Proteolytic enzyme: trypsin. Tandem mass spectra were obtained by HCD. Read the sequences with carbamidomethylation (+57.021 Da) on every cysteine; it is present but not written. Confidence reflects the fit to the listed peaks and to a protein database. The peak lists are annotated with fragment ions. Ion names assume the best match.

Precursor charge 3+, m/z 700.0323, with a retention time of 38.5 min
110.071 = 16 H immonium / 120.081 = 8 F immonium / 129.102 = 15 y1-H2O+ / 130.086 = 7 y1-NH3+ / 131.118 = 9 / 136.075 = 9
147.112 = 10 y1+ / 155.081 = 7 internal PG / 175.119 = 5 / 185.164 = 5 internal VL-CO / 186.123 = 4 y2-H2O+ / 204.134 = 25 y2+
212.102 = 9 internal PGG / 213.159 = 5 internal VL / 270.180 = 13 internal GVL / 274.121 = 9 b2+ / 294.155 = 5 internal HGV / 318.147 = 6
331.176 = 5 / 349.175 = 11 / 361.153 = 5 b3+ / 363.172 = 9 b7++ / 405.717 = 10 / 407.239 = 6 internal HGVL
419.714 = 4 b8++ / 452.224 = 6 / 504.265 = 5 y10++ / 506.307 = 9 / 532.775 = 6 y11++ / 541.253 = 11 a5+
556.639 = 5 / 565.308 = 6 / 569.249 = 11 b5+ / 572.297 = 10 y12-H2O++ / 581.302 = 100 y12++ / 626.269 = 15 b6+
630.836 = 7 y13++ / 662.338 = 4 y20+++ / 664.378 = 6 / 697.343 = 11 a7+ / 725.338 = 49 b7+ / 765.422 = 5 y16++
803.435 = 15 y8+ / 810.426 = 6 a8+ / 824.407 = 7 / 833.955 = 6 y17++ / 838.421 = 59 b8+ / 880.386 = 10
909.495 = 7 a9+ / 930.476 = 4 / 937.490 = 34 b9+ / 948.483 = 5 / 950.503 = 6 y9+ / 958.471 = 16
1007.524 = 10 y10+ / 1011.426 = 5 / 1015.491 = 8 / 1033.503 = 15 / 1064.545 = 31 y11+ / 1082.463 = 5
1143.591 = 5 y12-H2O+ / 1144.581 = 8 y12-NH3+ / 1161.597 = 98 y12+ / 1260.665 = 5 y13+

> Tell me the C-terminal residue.
K (lysine).

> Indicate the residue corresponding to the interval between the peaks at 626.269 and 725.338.
Difference 99.069, in line with valine (V) (residue mass 99.068).

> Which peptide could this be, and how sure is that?
LCSAHGVLVPGGFGVRGTEGK
Estimated confidence: 0.99
Competing matches: nothing close